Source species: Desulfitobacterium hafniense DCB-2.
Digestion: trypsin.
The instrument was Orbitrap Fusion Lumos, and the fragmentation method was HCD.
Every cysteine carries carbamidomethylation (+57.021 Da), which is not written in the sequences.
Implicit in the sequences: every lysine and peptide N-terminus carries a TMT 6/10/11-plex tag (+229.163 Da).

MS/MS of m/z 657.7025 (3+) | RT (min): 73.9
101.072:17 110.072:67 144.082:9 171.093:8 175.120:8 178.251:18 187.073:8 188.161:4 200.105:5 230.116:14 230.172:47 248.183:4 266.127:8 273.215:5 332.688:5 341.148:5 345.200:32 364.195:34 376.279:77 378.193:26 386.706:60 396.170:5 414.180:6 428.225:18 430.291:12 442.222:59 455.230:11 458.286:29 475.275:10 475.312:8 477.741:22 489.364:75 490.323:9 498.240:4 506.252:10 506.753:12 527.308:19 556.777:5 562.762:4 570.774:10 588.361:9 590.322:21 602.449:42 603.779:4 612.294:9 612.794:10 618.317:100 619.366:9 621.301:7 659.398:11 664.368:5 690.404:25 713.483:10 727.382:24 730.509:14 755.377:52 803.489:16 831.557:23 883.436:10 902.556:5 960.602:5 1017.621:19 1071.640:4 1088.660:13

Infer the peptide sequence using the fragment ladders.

The precursor's neutral mass is 1970.086 Da, given m/z 657.7025 and charge 3+.

We read the y series from the C-terminus, starting from water plus a proton (19.018):
y1 376.279: +357.261 = K(+229.16)
y2 489.364: +113.085 = L/I
y3 602.449: +113.085 = L/I
y4 730.509: +128.060 = Q
y5 831.557: +101.048 = T
y6 960.602: +129.045 = E
y7 1017.621: +57.019 = G
y8 1088.660: +71.039 = A
The whole peptide (MH+) lies 882.43 above the last y ion, matching a gap, left open

Reading from the N-terminal end, the b series starts at a proton (1.007):
b1 345.200: +344.193 = D with the terminal +229.16
b2 458.286: +113.086 = L/I
b3 618.317: +160.031 = C(+57.02)
b4 755.377: +137.060 = H
b5 883.436: +128.059 = Q

The peptide in the match is DICHQAGETQLLK, at 1970.066 Da by calculation. The steps do not tell L from I, so the letters chosen there are not shown by the ladders.

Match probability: 0.99
Annotated peaks: [(618.317, "b3"), (376.279, "y1"), (489.364, "y2"), (110.072, "immonium H"), (442.222, "b5^2+"), (755.377, "b4"), (230.172, "tag ion"), (602.449, "y3"), (345.200, "b1"), (458.286, "b2"), (378.193, "b4^2+"), (727.382, "a4"), (831.557, "y5"), (477.741, "b6^2+"), (590.322, "a3"), (1017.621, "y7"), (101.072, "immonium Q"), (730.509, "y4"), (230.116, "internal TQ"), (1088.660, "y8"), (506.753, "b7^2+ 13C"), (430.291, "a2"), (506.252, "b7^2+"), (570.774, "b8^2+"), (713.483, "y4-NH3"), (612.794, "b9-H2O^2+ 13C"), (883.436, "b5"), (612.294, "b9-H2O^2+"), (266.127, "internal HQ"), (187.073, "internal GE"), (621.301, "b9^2+"), (200.105, "internal QA"), (960.602, "y6"), (1071.640, "y8-NH3")]